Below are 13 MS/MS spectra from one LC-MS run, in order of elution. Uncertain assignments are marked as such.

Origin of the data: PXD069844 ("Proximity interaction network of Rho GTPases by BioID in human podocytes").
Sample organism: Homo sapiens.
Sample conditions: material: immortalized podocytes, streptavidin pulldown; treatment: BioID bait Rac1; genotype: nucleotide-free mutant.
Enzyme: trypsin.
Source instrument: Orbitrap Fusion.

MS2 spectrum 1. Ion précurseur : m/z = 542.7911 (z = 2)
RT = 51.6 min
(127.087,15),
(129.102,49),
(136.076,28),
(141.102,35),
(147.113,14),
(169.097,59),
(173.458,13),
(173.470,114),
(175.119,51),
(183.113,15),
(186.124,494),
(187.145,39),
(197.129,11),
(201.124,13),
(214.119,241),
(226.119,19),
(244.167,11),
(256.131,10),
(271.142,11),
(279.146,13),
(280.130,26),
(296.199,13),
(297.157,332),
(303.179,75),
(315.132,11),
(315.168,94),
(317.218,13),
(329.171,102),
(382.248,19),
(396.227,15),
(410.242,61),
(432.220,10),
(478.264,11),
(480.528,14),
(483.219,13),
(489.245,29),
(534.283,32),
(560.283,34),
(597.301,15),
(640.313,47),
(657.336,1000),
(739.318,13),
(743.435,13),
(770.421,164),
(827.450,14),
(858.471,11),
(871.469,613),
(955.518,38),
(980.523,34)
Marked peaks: 141.102 (internal-PA-CO) | 169.097 (internal-PA) | 175.119 (y1+) | 183.113 (internal-VT-H2O) | 186.124 (a2+) | 201.124 (internal-VT) | 214.119 (b2+) | 226.119 (internal-PAG) | 297.157 (b3-H2O+) | 303.179 (y2+) | 315.132 (internal-GEQ) | 315.168 (b3+) | 329.171 (y6++) | 410.242 (b4-H2O+) | 432.220 (y3+) | 483.219 (internal-PAGEQ) | 489.245 (y4+) | 534.283 (precursor-NH3++) | 560.283 (y5+) | 640.313 (y6-NH3+) | 657.336 (y6+) | 770.421 (y7+) | 871.469 (y8+)
Call: NVTLPAGEQR
ID confidence: firm, 99%
Calculated mass: 1083.5673 Da
Mass error: +0.3 ppm
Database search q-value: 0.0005
Source protein: Lamina-associated polypeptide 2, isoform alpha (TMPO, P42166)
Residues: 24-33

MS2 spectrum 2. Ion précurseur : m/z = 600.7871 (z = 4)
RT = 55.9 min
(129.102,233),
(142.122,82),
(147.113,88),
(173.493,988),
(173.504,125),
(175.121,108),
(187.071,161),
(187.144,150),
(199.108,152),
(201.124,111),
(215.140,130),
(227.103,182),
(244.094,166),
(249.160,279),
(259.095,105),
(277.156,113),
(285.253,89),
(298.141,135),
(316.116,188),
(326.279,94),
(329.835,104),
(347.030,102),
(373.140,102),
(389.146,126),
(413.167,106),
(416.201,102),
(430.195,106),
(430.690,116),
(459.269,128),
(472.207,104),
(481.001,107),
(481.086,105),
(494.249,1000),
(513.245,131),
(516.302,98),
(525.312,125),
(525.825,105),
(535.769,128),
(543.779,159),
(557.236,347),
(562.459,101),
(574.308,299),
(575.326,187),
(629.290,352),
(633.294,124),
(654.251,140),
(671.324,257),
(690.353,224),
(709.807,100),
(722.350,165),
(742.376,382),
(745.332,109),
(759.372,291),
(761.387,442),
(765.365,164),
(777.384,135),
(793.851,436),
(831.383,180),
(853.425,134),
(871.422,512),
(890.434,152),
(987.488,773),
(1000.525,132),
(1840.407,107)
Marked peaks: 175.121 (y1+) | 244.094 (internal-GGE) | 298.141 (internal-PEA) | 316.116 (internal-EAD) | 329.835 (y10+++) | 373.140 (internal-GGEE) | 413.167 (internal-PEAN[+0.9840]) | 494.249 (y10++) | 543.779 (y11++) | 575.326 (y6+) | 629.290 (b6+) | 690.353 (y7+) | 742.376 (b7+) | 761.387 (y8+) | 765.365 (y16++) | 871.422 (b8+) | 890.434 (y9+) | 987.488 (y10+)
Call: KGQEADLEAGGEEVPEAN[+0.9840]GSAGKR
ID confidence: good, 90%
Calculated mass: 2399.1201 Da
Mass error: -0.3 ppm
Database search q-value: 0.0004
Source protein: Cell growth-regulating nucleolar protein (LYAR, Q9NX58)
Residues: 225-248

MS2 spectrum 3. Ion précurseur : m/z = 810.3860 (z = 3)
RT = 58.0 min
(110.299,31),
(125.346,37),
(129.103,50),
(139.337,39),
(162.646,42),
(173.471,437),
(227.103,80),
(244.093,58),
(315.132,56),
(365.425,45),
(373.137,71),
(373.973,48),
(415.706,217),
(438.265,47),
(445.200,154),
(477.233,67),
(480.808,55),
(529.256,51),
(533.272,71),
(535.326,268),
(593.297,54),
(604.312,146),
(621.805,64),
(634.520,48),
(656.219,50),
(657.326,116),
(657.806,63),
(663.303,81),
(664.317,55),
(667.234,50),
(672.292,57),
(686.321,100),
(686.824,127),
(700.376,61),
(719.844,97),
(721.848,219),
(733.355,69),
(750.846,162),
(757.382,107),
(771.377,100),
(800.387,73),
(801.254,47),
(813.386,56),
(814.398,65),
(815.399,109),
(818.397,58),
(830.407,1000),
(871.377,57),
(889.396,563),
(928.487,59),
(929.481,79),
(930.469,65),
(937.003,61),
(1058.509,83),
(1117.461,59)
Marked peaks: 129.103 (y1-H2O+) | 227.103 (internal-PE) | 244.093 (internal-GGE) | 315.132 (internal-GQE) | 373.137 (internal-GGEE) | 415.706 (y9++) | 529.256 (b9++) | 533.272 (y6+) | 593.297 (b11++) | 604.312 (y7+) | 621.805 (b12++) | 686.321 (b13++) | 686.824 (y15++) | 700.376 (b6+) | 733.355 (y8+) | 750.846 (b14++) | 800.387 (b15++) | 813.386 (y9-NH3+) | 815.399 (b7+) | 830.407 (y9+) | 928.487 (b8+) | 929.481 (y10+) | 1058.509 (y11+)
Call: KK[+58.0055]GQEADLEAGGEEVPEANGSAGK
ID confidence: tentative, 60%
Runners-up: K[+58.0055]KGQEADLEAGGEEVPEANGSAGK (speculative, 10%)

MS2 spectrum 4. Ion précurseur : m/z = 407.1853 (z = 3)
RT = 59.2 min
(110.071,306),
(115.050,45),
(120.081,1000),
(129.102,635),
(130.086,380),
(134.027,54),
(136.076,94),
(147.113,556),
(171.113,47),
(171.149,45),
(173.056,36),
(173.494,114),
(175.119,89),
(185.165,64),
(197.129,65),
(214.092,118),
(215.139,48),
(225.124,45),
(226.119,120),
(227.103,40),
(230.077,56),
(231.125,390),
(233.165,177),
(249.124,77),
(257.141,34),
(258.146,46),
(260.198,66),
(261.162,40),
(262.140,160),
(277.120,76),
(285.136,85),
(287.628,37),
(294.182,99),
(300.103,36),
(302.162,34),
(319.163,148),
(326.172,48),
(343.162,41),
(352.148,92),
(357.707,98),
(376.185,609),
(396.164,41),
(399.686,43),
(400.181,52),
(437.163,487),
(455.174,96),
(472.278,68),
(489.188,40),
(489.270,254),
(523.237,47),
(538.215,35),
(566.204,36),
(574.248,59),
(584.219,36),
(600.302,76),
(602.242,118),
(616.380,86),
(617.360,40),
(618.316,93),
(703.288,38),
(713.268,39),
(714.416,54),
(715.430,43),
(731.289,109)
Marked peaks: 110.071 (Imm-H) | 115.050 (internal-GG) | 120.081 (Imm-F) | 129.102 (y1-H2O+) | 130.086 (y1-NH3+) | 147.113 (y1+) | 171.113 (internal-LG) | 173.056 (internal-GD) | 230.077 (internal-GGD) | 249.124 (internal-FE-CO) | 257.141 (internal-HF-CO) | 262.140 (y2+) | 277.120 (internal-FE) | 285.136 (internal-HF) | 300.103 (b2-H2O+) | 319.163 (y3+) | 343.162 (internal-LGGD) | 376.185 (y4+) | 437.163 (b3-H2O+) | 455.174 (b3+) | 489.270 (y5+) | 574.248 (a4+) | 600.302 (y6-H2O+) | 602.242 (b4+) | 618.316 (y6+) | 703.288 (a5+) | 713.268 (b5-H2O+) | 731.289 (b5+)
Call: [+27.9949]-C[+58.0055]KHFELGGDK
ID confidence: fair, 75%
Runners-up: C[+58.0055]K[+27.9949]HFELGGDK (speculative, 10%)

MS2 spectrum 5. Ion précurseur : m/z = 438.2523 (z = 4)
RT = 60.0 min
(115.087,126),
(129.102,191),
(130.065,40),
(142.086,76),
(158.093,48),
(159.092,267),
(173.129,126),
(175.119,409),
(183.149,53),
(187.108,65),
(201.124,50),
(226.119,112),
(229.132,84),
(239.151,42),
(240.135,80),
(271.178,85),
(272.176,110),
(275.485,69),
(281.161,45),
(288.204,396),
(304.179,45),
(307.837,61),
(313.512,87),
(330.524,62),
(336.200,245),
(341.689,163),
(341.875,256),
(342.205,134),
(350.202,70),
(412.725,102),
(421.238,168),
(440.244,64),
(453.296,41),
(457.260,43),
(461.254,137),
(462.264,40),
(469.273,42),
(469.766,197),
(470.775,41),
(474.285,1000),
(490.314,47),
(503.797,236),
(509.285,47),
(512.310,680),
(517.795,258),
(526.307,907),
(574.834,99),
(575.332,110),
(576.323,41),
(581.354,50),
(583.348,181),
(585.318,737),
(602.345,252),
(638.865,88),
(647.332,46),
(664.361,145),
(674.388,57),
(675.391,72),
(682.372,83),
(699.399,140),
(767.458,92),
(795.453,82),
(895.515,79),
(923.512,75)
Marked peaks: 158.093 (y1-NH3+) | 159.092 (Imm-W) | 175.119 (y1+) | 226.119 (internal-PQ) | 229.132 (y3-NH3++) | 239.151 (b2-H2O+) | 240.135 (b2-NH3+) | 271.178 (y2-NH3+) | 281.161 (b6+++) | 288.204 (y2+) | 313.512 (b7+++) | 341.689 (y5-NH3++) | 350.202 (y5++) | 412.725 (b6-NH3++) | 421.238 (b6++) | 457.260 (y3-NH3+) | 461.254 (b7-NH3++) | 469.766 (b7++) | 474.285 (y3+) | 517.795 (b8-NH3++) | 526.307 (b8++) | 574.834 (b9++) | 575.332 (b9++ 13C) | 585.318 (y4-NH3+) | 602.345 (y4+) | 638.865 (b10++) | 682.372 (y5-NH3+) | 699.399 (y5+) | 795.453 (y6-NH3+)
Call: KQK[+58.0055]QNRPIPQWIR
ID confidence: fair, 70%

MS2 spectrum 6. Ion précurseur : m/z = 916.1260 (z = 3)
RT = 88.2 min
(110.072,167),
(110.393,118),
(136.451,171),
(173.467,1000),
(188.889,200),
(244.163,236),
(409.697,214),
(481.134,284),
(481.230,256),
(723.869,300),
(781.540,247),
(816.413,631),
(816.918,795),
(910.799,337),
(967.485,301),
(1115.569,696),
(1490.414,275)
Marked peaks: 110.072 (Imm-H) | 723.869 (b12++) | 816.413 (b14++) | 816.918 (b14++ 13C) | 967.485 (b8+) | 1115.569 (y10+)
Call: [+27.9949]-VTRPQELDLTHQGQPITEEEQAAK
ID confidence: speculative, 25%

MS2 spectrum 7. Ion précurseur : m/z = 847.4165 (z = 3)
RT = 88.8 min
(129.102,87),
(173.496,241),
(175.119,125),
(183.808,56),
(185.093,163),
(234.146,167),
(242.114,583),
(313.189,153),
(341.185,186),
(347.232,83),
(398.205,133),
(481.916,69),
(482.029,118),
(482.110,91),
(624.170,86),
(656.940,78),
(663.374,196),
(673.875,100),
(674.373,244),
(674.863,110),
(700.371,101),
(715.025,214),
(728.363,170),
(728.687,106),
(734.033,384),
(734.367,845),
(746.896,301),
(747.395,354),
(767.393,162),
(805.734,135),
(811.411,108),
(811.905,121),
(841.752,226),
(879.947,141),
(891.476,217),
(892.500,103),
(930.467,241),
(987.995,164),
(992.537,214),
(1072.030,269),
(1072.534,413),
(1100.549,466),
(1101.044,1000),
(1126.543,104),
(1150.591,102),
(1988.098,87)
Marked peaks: 175.119 (y1+) | 185.093 (b2+) | 242.114 (b3+) | 313.189 (a4+) | 341.185 (b4+) | 398.205 (b5+) | 700.371 (y6+) | 746.896 (y13++) | 747.395 (b15-H2O++) | 811.411 (y14++) | 811.905 (b16-H2O++) | 841.752 (precursor-NH3+++) | 879.947 (y15++) | 930.467 (y16++) | 987.995 (y17++) | 1072.030 (y19++) | 1072.534 (y19++ 13C) | 1100.549 (y20++) | 1101.044 (y20++ 13C) | 1126.543 (y10+)
Call: [+27.9949]-VGGVGPADTHEPLRPEAEPGELER
ID confidence: good, 85%
Calculated mass: 2539.2303 Da
Mass error: -1.0 ppm
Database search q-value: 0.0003
Source protein: Myosin phosphatase Rho-interacting protein (MPRIP, Q6WCQ1)
Residues: 560-583

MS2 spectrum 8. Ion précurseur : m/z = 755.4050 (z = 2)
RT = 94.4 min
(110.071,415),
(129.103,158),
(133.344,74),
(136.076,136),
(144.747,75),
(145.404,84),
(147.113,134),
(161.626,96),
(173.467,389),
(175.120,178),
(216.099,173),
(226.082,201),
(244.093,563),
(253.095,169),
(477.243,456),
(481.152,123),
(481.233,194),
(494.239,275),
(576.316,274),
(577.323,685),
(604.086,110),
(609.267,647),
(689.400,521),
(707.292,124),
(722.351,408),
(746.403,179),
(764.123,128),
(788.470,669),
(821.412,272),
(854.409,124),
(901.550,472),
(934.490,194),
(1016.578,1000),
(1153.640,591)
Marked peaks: 110.071 (Imm-H) | 175.120 (y1+) | 216.099 (a2+) | 226.082 (b2-H2O+) | 244.093 (b2+) | 253.095 (internal-HD) | 477.243 (y5+) | 494.239 (b4+) | 576.316 (y6+) | 577.323 (y11++) | 609.267 (b5+) | 689.400 (y7+) | 722.351 (b6+) | 746.403 (precursor-H2O++) | 788.470 (y8+) | 821.412 (b7+) | 901.550 (y9+) | 1016.578 (y10+) | 1153.640 (y11+)
Call: [+27.9949]-SQIHDIVLVGGSTR
ID confidence: fair, 75%
Runners-up: S[+27.9949]QIHDIVLVGGSTR (speculative, 10%)
Source protein: Heat shock cognate 71 kDa protein (HSPA8, P11142)
Residues: 329-342

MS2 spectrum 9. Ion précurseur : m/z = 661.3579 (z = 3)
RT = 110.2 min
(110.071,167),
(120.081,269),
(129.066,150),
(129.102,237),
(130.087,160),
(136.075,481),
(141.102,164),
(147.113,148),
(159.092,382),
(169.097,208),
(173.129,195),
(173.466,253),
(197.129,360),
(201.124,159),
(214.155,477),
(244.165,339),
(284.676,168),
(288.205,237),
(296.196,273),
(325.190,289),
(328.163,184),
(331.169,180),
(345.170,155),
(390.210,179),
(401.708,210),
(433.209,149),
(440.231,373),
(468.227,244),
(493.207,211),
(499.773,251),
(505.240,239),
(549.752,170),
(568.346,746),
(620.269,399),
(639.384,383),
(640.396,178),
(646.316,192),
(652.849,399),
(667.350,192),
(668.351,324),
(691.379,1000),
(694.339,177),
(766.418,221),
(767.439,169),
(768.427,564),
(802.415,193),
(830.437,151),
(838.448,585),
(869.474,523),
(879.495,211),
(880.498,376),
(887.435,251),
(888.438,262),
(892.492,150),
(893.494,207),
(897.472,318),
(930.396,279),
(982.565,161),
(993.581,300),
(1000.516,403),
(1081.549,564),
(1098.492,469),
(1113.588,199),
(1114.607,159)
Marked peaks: 110.071 (Imm-H) | 129.102 (y1-H2O+) | 130.087 (y1-NH3+) | 147.113 (y1+) | 244.165 (y2+) | 284.676 (y5++) | 325.190 (internal-PLN) | 493.207 (internal-PEEH) | 568.346 (y5+) | 639.384 (y6+) | 768.427 (y7+) | 869.474 (y8+) | 887.435 (b8+) | 888.438 (b8+ 13C) | 892.492 (y16++) | 982.565 (y9+) | 1000.516 (b9+) | 1113.588 (b10+)
Call: [+27.9949]-VAPEEHPVLLTEAPLNPK
ID confidence: good, 85%
Calculated mass: 1981.0520 Da
Mass error: -0.1 ppm
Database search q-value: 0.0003

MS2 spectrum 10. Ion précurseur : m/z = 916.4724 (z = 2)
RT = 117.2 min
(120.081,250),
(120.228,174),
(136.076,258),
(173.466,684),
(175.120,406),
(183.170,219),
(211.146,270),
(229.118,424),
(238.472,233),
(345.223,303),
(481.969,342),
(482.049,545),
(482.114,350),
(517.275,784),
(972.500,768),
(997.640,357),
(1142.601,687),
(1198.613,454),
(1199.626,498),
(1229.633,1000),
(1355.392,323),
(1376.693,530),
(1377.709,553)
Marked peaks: 120.081 (Imm-F) | 175.120 (y1+) | 229.118 (b2+) | 345.223 (y3+) | 517.275 (y5+) | 972.500 (y7+) | 1142.601 (y9+) | 1229.633 (y10+) | 1376.693 (y11+)
Call: LDVQFSGLTK[+226.0776]GDAVR
ID confidence: good, 90%
Calculated mass: 1830.9298 Da
Mass error: +0.2 ppm
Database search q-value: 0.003
Source protein: Filamin-A (FLNA, P21333)
Residues: 907-921

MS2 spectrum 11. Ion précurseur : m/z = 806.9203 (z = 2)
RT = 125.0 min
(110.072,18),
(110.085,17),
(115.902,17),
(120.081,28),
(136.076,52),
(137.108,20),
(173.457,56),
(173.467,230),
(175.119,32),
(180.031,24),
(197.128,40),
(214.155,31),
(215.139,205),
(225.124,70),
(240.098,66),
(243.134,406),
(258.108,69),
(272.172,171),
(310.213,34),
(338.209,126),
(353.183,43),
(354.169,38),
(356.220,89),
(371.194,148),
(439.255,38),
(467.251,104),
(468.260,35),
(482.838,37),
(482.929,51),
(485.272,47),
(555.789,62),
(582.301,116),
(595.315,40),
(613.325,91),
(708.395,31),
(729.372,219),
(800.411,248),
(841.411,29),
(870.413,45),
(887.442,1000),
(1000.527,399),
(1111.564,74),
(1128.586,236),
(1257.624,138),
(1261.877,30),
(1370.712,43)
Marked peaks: 120.081 (Imm-F) | 175.119 (y1+) | 197.128 (internal-VP) | 215.139 (a2+) | 225.124 (b2-H2O+) | 240.098 (internal-EQ-H2O) | 243.134 (b2+) | 258.108 (internal-EQ) | 272.172 (y2+) | 338.209 (b3-H2O+) | 353.183 (internal-LEQ-H2O) | 356.220 (b3+) | 371.194 (internal-LEQ) | 467.251 (b4-H2O+) | 468.260 (y4-NH3+) | 555.789 (y10-H2O++) | 582.301 (y5+) | 595.315 (b5-H2O+) | 613.325 (b5+) | 708.395 (b6-H2O+) | 729.372 (y6+) | 800.411 (y7+) | 870.413 (y8-NH3+) | 887.442 (y8+) | 1000.527 (y9+) | 1111.564 (y10-NH3+) | 1128.586 (y10+) | 1257.624 (y11+) | 1370.712 (y12+)
Call: ELLEQISAFD[-18.0106]NVPR
ID confidence: good, 90%
Calculated mass: 1611.8257 Da
Mass error: +0.2 ppm
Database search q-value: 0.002
Source protein: Cell growth-regulating nucleolar protein (LYAR, Q9NX58)
Residues: 96-109

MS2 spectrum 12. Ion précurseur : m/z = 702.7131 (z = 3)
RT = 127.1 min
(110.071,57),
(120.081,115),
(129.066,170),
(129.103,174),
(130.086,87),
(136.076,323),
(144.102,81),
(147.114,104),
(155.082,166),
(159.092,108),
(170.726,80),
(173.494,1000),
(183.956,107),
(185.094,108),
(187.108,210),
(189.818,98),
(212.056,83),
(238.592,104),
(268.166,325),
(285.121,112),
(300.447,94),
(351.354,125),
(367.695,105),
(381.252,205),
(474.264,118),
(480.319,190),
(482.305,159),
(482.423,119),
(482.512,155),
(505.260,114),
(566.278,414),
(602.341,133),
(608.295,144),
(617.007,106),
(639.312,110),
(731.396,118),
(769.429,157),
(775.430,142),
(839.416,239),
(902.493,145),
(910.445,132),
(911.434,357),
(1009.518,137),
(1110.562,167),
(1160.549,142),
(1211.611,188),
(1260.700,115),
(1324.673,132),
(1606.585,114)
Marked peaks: 120.081 (Imm-F) | 129.066 (b2+) | 268.166 (internal-PGI) | 285.121 (b4-H2O+) | 381.252 (internal-PGIL) | 480.319 (internal-PGILV) | 505.260 (y8++) | 566.278 (y4+) | 839.416 (y6+) | 902.493 (y16++) | 1009.518 (y8+) | 1110.562 (y9+) | 1211.611 (y10+) | 1260.700 (y11-CH4SO+) | 1324.673 (y11+)
Call: GASSPGILVLTTGLSK[+58.0055]PFM[+15.9949]R
ID confidence: tentative, 40%

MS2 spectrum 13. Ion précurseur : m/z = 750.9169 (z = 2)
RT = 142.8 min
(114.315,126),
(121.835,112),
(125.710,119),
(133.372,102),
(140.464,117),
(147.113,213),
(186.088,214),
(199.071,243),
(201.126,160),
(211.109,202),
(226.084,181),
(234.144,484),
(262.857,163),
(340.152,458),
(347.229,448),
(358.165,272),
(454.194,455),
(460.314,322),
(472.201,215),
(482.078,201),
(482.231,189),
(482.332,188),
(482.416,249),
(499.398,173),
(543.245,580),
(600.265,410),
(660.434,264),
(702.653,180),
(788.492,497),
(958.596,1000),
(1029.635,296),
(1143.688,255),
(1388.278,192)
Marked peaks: 147.113 (y1+) | 186.088 (internal-NA) | 201.126 (a2+) | 211.109 (b2-H2O+) | 234.144 (y2+) | 340.152 (b3-H2O+) | 347.229 (y3+) | 358.165 (b3+) | 454.194 (b4-H2O+) | 460.314 (y4+) | 472.201 (b4+) | 543.245 (b5+) | 600.265 (b6+) | 660.434 (y6+) | 788.492 (y7+) | 958.596 (y9+) | 1029.635 (y10+) | 1143.688 (y11+)
Call: [+27.9949]-LSENAGIQSLLLSK
ID confidence: good, 90%
Calculated mass: 1499.8195 Da
Mass error: -0.2 ppm
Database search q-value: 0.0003
Source protein: Ankycorbin (RAI14, Q9P0K7)
Residues: 227-240